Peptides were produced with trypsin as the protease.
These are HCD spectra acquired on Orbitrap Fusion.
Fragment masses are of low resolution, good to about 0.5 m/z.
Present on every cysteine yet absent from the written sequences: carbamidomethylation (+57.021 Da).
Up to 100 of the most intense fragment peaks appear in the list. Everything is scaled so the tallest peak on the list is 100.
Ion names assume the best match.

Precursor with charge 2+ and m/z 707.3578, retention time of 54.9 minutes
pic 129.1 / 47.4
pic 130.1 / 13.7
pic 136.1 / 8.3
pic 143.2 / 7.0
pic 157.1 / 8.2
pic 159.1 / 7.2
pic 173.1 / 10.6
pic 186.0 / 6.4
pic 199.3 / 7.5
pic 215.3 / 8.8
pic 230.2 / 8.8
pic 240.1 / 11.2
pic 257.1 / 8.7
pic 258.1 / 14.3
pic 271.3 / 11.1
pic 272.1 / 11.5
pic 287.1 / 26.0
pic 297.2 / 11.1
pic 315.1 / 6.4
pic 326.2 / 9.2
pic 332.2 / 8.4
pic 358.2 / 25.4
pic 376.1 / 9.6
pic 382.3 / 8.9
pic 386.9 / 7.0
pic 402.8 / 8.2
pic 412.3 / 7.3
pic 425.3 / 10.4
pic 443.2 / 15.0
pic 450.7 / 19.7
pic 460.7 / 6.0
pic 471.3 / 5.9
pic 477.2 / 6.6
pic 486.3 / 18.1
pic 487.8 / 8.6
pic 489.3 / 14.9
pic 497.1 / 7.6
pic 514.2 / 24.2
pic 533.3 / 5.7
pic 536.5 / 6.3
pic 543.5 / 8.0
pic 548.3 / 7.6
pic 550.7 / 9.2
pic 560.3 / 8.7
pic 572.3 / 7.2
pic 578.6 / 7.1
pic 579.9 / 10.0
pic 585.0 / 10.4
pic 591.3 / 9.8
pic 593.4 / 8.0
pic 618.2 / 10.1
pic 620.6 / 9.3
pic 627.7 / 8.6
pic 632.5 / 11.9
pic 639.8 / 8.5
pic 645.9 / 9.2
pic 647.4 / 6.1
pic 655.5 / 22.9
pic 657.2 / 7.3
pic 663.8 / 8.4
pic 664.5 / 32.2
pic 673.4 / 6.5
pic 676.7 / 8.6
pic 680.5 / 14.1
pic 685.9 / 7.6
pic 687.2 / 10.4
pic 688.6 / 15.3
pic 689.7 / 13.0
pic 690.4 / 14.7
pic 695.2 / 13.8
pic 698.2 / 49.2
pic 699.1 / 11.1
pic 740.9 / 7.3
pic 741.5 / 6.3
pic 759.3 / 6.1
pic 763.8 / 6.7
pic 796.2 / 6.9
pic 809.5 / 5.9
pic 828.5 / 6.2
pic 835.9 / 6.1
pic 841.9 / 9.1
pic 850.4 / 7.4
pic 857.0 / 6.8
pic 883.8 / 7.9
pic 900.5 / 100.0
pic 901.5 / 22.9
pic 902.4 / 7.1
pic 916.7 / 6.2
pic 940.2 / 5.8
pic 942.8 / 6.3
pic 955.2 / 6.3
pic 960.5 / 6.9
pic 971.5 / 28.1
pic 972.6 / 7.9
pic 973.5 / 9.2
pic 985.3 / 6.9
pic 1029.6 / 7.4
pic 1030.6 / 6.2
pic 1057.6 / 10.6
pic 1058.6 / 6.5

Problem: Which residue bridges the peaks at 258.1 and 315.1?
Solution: It works out to 57.0, which fits glycine (G) (residue mass 57.0).

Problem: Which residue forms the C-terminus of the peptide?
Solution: Arginine (R)

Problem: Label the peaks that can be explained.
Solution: y4 = 489.3 | y5 = 560.3 | y6 = 688.6 | y8 = 900.5 | y8++ = 450.7 | y9 = 971.5 | b1 = 157.1 | b2 = 258.1 | b3 = 315.1 | b4 = 443.2 | b5 = 514.2 | y2-NH3 = 272.1 | y4-H2O = 471.3 | b2-H2O = 240.1 | b3-H2O = 297.2 | b4-H2O = 425.3 | b5-NH3 = 497.1 | b6-H2O = 593.4 | a1 = 129.1 | a2 = 230.2 | a3 = 287.1 | a5 or y9++ = 486.3 | precursor-H2O++ = 698.2 | y8 13C = 901.5 | y9 13C = 972.6

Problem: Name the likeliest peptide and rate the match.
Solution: [Carbamyl]-LTGQAPDQASLNR (confidence 85%)

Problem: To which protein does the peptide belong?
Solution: ATP synthase subunit b 2 (atpF2, A9VYW8), residues 180 to 192.

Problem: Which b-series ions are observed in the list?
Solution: b1, b2, b3, b4 and b5.